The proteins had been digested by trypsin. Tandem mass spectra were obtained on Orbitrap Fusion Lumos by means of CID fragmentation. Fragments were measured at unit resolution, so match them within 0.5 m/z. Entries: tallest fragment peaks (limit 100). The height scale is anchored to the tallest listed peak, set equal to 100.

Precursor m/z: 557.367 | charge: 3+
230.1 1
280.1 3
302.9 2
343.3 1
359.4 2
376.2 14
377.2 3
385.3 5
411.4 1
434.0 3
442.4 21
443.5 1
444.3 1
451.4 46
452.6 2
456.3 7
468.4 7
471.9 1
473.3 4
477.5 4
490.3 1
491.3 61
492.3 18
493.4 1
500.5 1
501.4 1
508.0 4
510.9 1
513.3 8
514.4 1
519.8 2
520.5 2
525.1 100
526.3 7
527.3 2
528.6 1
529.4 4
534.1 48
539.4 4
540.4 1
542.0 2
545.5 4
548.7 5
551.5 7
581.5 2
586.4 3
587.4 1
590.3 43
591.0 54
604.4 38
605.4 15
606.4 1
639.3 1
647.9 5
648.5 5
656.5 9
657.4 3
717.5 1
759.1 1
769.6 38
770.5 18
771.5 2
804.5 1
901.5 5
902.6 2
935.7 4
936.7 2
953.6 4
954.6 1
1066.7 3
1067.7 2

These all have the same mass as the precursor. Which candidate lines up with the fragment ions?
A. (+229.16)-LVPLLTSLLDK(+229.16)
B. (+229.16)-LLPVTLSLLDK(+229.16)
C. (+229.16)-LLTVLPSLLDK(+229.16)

C, sequence (+229.16)-LLTVLPSLLDK(+229.16). Matches (b and y ions) = 12 for A, 11 for B and 16 for C.

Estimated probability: 0.99
Peak labels: 376.2 -> y1, 377.2 -> y1 isotope, 385.3 -> b5(2+), 434.0 -> b6(2+), 442.4 -> y6-H2O(2+), 451.4 -> y6(2+), 456.3 -> b2, 468.4 -> b7-H2O(2+), 473.3 -> y2-H2O, 477.5 -> b7(2+), 491.3 -> y2, 492.3 -> y2 isotope, 508.0 -> y7(2+), 525.1 -> b8-H2O(2+), 529.4 -> a3, 534.1 -> b8(2+), 539.4 -> b3-H2O, 540.4 -> b3-H2O isotope, 581.5 -> b9-H2O(2+), 586.4 -> y3-H2O, 587.4 -> y3-H2O isotope, 590.3 -> b9(2+), 604.4 -> y3, 605.4 -> y3 isotope, 647.9 -> b10(2+), 656.5 -> b4, 657.4 -> b4 isotope, 769.6 -> b5, 770.5 -> b5 isotope, 804.5 -> y5, 901.5 -> y6, 902.6 -> y6 isotope, 935.7 -> b7-H2O, 936.7 -> b7-H2O isotope, 953.6 -> b7, 954.6 -> b7 isotope, 1066.7 -> b8, 1067.7 -> b8 isotope